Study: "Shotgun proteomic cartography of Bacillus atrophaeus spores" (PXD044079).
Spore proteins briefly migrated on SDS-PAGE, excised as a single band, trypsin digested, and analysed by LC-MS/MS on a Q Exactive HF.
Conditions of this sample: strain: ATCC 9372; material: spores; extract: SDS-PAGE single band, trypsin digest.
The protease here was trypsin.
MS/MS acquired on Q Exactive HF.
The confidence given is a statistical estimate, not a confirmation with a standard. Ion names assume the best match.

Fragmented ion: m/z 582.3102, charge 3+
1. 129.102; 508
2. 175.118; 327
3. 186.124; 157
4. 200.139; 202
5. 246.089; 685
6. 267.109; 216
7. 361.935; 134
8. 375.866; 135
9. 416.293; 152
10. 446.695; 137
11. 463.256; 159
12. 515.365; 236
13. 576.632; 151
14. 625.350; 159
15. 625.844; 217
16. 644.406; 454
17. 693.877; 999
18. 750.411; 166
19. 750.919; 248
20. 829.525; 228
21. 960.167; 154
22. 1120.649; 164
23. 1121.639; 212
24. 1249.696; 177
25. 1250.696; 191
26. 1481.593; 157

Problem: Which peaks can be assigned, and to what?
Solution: 416.293 is y3, 515.365 is y4, 644.406 is y5, 829.525 is y7, 1120.649 is y9, 1249.696 is y10, 625.350 is y10^2, 693.877 is y11^2, 750.411 is y12^2, 246.089 is b2, 129.102 is y1-H2O, 200.139 is y3-NH3^2, 576.632 is p-NH3^3, 186.124 is int(GK), 267.109 is int(HE), 750.919 is y12^2 13C, 1250.696 is y10 13C

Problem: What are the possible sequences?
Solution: MNIHEYQGKEVLRK
Match confidence: 99%

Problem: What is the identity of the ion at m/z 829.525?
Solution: Identity of m/z 829.525: y7 - the last 7 residues (GKEVLRK), charge 1+.

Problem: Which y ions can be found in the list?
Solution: y3, y4, y5, y7, y9, y10, y11 and y12.

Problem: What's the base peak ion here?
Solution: Identity of m/z 693.877: y11^2 - the last 11 residues (HEYQGKEVLRK), charge 2+.

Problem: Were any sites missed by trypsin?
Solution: The chain stayed uncut after K9 and R13, which makes 2.